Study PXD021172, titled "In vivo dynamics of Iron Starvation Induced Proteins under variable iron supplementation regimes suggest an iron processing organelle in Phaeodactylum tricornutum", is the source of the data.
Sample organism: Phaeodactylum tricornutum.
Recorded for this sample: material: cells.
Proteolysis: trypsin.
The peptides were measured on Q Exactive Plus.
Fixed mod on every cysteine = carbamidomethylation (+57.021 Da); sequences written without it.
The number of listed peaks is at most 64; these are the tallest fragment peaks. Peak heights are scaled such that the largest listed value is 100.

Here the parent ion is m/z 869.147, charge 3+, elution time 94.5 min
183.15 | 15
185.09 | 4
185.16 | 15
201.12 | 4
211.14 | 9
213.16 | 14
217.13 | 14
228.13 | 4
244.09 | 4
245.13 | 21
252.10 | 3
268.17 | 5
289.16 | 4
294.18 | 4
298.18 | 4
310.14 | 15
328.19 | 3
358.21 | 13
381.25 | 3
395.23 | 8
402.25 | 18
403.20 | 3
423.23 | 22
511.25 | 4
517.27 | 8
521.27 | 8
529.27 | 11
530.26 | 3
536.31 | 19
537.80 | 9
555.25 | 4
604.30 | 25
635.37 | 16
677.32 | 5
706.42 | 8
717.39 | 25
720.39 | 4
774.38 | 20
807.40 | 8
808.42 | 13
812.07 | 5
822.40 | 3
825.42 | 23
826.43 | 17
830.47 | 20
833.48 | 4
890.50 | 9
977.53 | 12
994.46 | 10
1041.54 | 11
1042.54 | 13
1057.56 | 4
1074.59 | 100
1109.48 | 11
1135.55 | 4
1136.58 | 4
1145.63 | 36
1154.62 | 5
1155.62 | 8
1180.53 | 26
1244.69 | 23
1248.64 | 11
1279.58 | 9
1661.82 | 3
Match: VIDSNPLSPPDLIVAPFLLSDINR - confident
PTMs: none
Elemental formula: C119H193N29O36
Theoretical neutral mass: 2604.4163 Da
Intensity explained: 73%
Cleavages seen: 16 of 23
Protein: SEA domain-containing protein (PTTT1_LOCUS18493, A0A8J9SKB2)
Measured neutral mass: 2604.419 Da
Order taken from the database: V1-I2, S4-N5, P6-S8, P9-D11, N23-R24
Peak identities: 183.15 internal PL-CO; 185.09 internal SP; 185.16 a(2); 201.12 internal LS; 211.14 internal PL; 213.16 b(2); 217.13 internal PF-CO; 228.13 internal IN; 245.13 internal PF; 268.17 internal VAP; 289.16 y(2); 298.18 internal PLS; 310.14 internal PPD; 328.19 b(3); 358.21 internal PFL; 381.25 internal IVAP; 395.23 internal PLSP; 402.25 y(3); 423.23 internal PPDL; 511.25 b(5)-H2O; 517.27 y(4); 529.27 b(5); 536.31 internal PPDLI; 537.80 y(9)++; 604.30 y(5); 635.37 internal PPDLIV; 717.39 y(6); 808.42 b(8)-H2O; 826.43 b(8); 830.47 y(7); 890.50 y(16)++; 977.53 y(8); 1057.56 y(9)-NH3; 1074.59 y(9); 1135.55 b(11); 1145.63 y(10); 1244.69 y(11); 1248.64 b(12)